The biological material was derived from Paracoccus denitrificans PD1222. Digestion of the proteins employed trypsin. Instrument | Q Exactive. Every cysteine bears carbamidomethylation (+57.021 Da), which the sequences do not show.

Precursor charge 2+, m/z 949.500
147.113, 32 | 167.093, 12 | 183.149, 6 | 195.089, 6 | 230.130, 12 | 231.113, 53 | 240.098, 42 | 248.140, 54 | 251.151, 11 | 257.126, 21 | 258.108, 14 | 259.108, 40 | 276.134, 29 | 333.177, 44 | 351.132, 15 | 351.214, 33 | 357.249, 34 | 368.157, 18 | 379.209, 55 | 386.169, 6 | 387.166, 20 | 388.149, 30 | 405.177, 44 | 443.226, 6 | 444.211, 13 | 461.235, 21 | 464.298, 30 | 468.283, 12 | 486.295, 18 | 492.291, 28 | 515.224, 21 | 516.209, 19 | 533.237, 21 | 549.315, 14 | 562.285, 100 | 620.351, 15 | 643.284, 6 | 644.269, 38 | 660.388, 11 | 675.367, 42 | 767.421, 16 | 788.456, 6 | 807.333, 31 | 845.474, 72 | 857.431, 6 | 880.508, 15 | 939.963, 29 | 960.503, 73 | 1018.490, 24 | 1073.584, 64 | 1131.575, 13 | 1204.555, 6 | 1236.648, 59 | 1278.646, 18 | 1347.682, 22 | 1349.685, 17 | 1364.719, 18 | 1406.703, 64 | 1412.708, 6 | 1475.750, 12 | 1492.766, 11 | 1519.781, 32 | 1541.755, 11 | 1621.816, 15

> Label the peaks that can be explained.
| m/z | ion |
|---|---|
| 1406.703 | y13 |
| 379.209 | b4 |
| 357.249 | y3 |
| 351.214 | a4 |
| 147.113 | y1 |
| 1519.781 | y14 |
| 464.298 | a5 |
| 492.291 | b5 |
| 1018.490 | y9 |
| 1278.646 | y11 |
| 486.295 | y4 |
| 1349.685 | y12 |
| 767.421 | b8 |
| 880.508 | b9 |
| 620.351 | b7 |
| 549.315 | b6 |
| 1131.575 | y10 |
| 468.283 | y4-H2O |
| 1541.755 | b15 |
| 857.431 | y16²⁺ |
| 1412.708 | b14 |

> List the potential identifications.
LAGHLGAFIGQMTDEPIK, 0.99
Another precursor seems to contribute: QFEQQYLDGLITQGEK, 2+, precursor 948.97. Ions: b2 276.134, y3 333.177, b3 405.177, y4 461.235, b4 533.237, y5 562.285, y6 675.367, y7 788.456, y8 845.474, y9 960.503, y10 1073.584, y11 1236.648, y13 1492.766, y14 1621.816